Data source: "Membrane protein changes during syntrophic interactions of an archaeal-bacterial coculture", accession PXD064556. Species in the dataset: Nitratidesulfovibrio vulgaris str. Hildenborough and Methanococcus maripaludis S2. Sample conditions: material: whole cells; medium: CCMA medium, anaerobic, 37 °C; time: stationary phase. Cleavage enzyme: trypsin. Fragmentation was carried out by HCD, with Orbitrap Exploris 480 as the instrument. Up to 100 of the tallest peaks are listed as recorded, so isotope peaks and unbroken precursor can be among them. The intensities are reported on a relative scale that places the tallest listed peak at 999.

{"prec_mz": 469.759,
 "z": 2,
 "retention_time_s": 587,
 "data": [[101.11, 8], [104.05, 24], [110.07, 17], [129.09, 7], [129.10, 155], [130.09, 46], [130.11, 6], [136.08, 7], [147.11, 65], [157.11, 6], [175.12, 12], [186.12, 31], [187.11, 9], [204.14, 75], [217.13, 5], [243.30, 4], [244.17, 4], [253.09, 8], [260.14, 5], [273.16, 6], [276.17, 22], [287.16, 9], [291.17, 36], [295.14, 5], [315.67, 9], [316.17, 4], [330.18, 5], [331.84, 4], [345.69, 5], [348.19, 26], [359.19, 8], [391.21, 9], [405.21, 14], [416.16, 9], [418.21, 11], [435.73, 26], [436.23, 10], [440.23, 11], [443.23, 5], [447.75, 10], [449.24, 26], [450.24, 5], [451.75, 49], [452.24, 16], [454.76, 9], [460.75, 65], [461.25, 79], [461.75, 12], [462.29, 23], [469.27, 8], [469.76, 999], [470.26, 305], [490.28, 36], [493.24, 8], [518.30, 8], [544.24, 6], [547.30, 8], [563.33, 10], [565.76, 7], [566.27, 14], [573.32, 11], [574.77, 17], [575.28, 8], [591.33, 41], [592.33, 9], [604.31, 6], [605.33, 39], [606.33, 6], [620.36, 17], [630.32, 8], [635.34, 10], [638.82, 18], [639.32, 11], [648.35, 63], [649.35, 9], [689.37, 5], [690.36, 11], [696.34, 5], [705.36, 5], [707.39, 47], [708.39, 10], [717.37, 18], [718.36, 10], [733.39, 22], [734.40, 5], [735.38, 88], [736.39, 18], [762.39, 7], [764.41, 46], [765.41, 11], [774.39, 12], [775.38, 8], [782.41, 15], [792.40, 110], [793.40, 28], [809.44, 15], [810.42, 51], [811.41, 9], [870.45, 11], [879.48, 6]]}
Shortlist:
1. RFSVTGSGK [0.99]
Elemental formula: C40H67N13O13; Explained intensity: 80%; Cleavages seen: 8 of 8; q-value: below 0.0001; Protein: Large ribosomal subunit protein bL35 (rpmI, Q728R7); Residues: 13-21; Organism: Nitratidesulfovibrio vulgaris; Order taken from the database: none
Peak annotations: 469.76 prec++; 470.26 prec++ isotope; 129.10 y1-H2O; 792.40 b8; 735.38 b7; 461.25 prec-NH3++; 204.14 y2; 147.11 y1; 460.75 prec-H2O++; 648.35 b6; 707.39 a7; 764.41 a8; 130.09 y1-NH3; 591.33 b5; 291.17 y3; 490.28 b4; 186.12 y2-H2O; 793.40 b8 isotope; 449.24 y5; 348.19 y4; 736.39 b7 isotope; 717.37 b7-H2O; 620.36 a6; 782.41 y8; 461.75 prec-NH3++ isotope; 774.39 b8-H2O; 765.41 a8 isotope; 573.32 b5-H2O; 635.34 y7; 563.33 a5; 718.36 b7-NH3; 708.39 a7 isotope; 391.21 b3; 315.67 b6-H2O++; 287.16 b5-H2O++; 187.11 y2-NH3; 649.35 b6 isotope; 775.38 b8-NH3; 359.19 b7-H2O++; 101.11 immonium K; 130.11 y1-H2O isotope; 273.16 y3-H2O; 450.24 y5 isotope; 330.18 y4-H2O
Likely also present: MKYDHQSIETR (3+, m/z 469.90): 175.12 y1; 260.14 b2; 276.17 y2; 405.21 y3; 518.30 y4; 605.33 y5; 870.45 y7